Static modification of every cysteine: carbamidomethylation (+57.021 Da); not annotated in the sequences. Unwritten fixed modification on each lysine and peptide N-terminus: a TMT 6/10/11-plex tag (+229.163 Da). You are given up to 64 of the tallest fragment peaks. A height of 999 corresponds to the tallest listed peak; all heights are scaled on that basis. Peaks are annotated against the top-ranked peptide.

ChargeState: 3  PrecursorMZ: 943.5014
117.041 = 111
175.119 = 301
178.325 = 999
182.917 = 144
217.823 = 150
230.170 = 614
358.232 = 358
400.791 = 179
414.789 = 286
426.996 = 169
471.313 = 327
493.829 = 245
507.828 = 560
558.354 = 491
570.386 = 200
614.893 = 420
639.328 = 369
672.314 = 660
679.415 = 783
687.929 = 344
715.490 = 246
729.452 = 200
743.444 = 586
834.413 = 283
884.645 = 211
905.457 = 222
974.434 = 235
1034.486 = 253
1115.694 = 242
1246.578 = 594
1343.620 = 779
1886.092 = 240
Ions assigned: -
Sequence: no reliable match
Neutral mass: 2827.482 Da

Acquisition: Biological source: Homo sapiens. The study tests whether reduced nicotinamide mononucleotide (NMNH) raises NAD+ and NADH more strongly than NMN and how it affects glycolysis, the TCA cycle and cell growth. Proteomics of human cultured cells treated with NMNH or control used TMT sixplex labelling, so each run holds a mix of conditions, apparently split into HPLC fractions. Recorded for this sample: material: cultured cells. Enzyme: trypsin. These are HCD spectra acquired on Orbitrap Fusion Lumos.